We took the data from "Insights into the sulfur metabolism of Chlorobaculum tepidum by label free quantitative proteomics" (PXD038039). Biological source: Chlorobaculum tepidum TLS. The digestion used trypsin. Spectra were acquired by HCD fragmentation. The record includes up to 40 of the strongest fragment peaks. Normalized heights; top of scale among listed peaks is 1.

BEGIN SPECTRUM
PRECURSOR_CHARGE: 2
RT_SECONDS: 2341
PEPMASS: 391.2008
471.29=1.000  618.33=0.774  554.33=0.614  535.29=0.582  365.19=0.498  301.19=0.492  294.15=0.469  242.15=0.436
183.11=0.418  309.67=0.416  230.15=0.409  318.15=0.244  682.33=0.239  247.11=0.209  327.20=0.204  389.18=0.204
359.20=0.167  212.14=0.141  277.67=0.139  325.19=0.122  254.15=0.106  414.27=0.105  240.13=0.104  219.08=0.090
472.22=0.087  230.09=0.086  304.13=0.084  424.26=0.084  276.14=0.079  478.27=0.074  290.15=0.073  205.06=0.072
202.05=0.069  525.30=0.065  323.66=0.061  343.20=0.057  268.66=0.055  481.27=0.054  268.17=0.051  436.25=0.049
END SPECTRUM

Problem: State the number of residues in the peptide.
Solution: Number of residues: 7.

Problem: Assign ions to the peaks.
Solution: {"y2": 294.15, "y3": 365.19, "y4": 478.27, "y5": 535.29, "y6": 682.33, "b2": 247.11, "b3": 304.13, "y2-CH4SO": 230.15, "y3-CH4SO": 301.19, "y4-CH4SO": 414.27, "y5-CH4SO": 471.29, "y6-CH4SO": 618.33, "b2-CH4SO": 183.11, "b3-CH4SO": 240.13, "b5-CH4SO": 424.26, "a3": 276.14, "parent-CH4SO^2+": 359.20, "GLA internal": 242.15, "M[+15.9949]GL internal": 318.15, "M[+15.9949]GLA internal": 389.18}

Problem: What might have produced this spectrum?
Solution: VM[+15.9949]GLAM[+15.9949]K
Confidence in the match: 99%